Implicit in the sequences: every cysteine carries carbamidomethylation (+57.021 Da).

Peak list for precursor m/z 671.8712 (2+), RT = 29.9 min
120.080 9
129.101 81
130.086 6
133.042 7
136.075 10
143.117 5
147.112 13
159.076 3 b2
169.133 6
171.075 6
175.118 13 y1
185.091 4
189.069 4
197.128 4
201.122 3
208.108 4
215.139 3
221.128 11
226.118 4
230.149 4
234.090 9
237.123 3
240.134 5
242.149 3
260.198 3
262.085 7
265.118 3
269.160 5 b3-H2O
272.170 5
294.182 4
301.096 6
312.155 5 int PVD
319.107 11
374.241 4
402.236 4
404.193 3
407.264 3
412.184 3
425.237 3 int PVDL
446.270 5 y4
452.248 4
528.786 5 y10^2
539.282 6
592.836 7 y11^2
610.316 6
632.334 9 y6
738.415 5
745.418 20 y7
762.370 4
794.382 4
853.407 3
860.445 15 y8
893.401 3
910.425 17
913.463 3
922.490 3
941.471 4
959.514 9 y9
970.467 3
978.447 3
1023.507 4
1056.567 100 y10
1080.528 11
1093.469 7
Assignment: GTKPVDLGEGITR
Posterior probability: 99%
Monoisotopic mass: 1341.7252 Da
Precursor mass error: +1.9 ppm
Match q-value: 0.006
Measured neutral mass: 1341.728 Da
Residues whose order the peaks leave open: G1-T2, G8-E9, G10-T12

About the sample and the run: The sample: organism: Meandrina meandrites; material: coral nubbin (tissue with skeleton). Protein digestion was performed with trypsin. What were the spectra measured on? Orbitrap Fusion Lumos.